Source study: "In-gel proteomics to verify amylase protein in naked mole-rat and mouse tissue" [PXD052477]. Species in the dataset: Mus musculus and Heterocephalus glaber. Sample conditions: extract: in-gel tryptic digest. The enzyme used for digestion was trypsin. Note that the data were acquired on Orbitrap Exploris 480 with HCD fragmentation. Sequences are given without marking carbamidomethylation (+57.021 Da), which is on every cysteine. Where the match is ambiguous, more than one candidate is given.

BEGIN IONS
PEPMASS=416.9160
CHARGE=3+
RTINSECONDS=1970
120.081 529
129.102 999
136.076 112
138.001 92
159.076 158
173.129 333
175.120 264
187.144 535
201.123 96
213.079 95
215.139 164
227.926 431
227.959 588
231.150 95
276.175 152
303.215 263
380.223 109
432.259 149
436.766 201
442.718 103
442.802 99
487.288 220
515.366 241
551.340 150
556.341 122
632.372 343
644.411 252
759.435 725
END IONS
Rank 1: FKTLDEVIKR - 99%
Formula: C57H97N15O16
Calculated monoisotopic mass: 1247.7238 Da
Precursor error: +1.9 ppm
Explained intensity: 50%
Measured neutral mass: 1247.726 Da
Stretches of unproven order: V7-I8
Identified fragments:
- 120.08: immonium F
- 175.12: y1
- 187.14: internal TL-CO
- 215.14: internal TL
- 276.18: b2
- 303.22: y2
- 380.22: y6^2
- 436.77: y7^2
- 487.29: y8^2
- 515.37: y4
- 551.34: y9^2
- 644.41: y5
- 759.44: y6